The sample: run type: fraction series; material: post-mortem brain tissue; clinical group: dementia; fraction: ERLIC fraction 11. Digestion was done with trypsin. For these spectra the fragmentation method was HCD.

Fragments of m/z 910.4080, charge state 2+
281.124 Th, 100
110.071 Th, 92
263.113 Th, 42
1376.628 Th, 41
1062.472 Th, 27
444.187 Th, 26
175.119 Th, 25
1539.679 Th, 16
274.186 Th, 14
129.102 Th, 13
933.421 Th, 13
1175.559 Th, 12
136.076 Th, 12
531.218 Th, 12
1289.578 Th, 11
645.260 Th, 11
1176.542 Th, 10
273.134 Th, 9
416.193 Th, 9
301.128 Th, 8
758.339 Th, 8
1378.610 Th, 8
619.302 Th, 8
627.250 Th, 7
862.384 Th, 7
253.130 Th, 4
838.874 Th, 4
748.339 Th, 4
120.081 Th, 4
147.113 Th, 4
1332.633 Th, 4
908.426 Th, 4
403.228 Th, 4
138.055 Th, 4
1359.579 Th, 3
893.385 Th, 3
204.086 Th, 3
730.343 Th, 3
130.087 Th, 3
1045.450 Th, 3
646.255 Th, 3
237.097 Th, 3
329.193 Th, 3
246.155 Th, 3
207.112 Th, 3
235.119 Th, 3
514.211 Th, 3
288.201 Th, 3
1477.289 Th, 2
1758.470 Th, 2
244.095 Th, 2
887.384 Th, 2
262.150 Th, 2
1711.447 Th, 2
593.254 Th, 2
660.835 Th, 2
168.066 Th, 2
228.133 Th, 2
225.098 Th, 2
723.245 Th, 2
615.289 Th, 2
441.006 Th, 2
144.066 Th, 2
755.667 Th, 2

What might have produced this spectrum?
[Acetyl]-THYSNIEANESEEVR, 0.99

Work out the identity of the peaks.
y1+ +R at 175.12, y2+ +V at 274.19, y3+ +E at 403.23, y5+ +SE at 619.30, y6+ +E at 748.34, y7+ +N at 862.38, y8+ +A at 933.42, y9+ +E at 1062.47, y10+ +I at 1175.56, y11+ +N at 1289.58, y12+ +S at 1376.63, y13+ +Y at 1539.68, y14++ +H at 838.87, b1+ +[Acetyl]-T at 144.07, b2+ +H at 281.12, b3+ +Y at 444.19, b4+ +S at 531.22, b5+ +N at 645.26, b6+ +I at 758.34, b7+ +E at 887.38, y6-H2O+ at 730.34, y9-NH3+ at 1045.45, y12-NH3+ at 1359.58, b2-H2O+ at 263.11, b5-H2O+ at 627.25, a2+ at 253.13, a3+ at 416.19, internal NI at 228.13, internal HY-CO at 273.13, internal HY at 301.13, imm(H) at 110.07, imm(Y) at 136.08

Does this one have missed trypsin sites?
No missed cleavages.

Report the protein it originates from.
Calpain small subunit 1 (CAPNS1, P04632), residues 85 to 99.

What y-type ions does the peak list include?
y1, y2, y3, y5, y6, y7, y8, y9, y10, y11, y12, y13 and y14.

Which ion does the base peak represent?
The peak at m/z 281.124 is the ion b2+, which here means the first 2 residues (TH), charge 1+.